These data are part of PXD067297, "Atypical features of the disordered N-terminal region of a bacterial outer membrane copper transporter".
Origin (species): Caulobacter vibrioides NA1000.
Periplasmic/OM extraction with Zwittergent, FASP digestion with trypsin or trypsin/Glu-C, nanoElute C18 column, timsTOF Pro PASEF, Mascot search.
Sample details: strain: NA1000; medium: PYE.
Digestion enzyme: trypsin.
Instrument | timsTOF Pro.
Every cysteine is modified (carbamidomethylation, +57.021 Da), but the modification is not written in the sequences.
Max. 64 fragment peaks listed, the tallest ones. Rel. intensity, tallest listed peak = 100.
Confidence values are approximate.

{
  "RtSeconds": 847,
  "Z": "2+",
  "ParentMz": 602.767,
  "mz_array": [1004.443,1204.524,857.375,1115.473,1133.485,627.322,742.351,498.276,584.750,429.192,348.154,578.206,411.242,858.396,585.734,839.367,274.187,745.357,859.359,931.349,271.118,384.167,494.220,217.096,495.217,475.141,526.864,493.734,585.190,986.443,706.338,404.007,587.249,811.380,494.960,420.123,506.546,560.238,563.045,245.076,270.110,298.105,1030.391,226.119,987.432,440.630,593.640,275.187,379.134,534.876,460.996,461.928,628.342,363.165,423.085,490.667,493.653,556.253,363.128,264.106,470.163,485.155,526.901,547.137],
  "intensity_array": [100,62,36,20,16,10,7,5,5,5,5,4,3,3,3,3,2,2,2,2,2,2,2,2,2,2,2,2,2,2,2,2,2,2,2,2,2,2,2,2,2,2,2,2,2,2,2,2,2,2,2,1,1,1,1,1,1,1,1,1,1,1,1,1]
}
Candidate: AEFN[Deamidated]DESHVR
Probability: 0.99
Other contenders: none found
PTMs: deamidation on N4 | Molecular formula: C50H73N15O20 | Calculated mass: 1203.5156 Da | Bond coverage: 8 of 9 | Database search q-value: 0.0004 | Protein match: Peptidyl-prolyl cis-trans isomerase (CCNA_01655, A0A0H3C7Y1) | Location: 77-86 | Observed mass: 1203.519 Da | Stretches of unproven order: V9-R10
Interpreted peaks: internal DE = 245.076 | y2 = 274.187 | b3 = 348.154 | y6-17^2 = 363.165 | y3 = 411.242 | y7^2 = 429.192 | y8-17^2 = 494.220 | y4 = 498.276 | b5 = 578.206 | y5 = 627.322 | y6 = 742.351 | y7-18 = 839.367 | y7 = 857.375 | b8 = 931.349 | y8-18 = 986.443 | y8-17 = 987.432 | y8 = 1004.443 | y9-18 = 1115.473 | y9 = 1133.485 | parent = 1204.524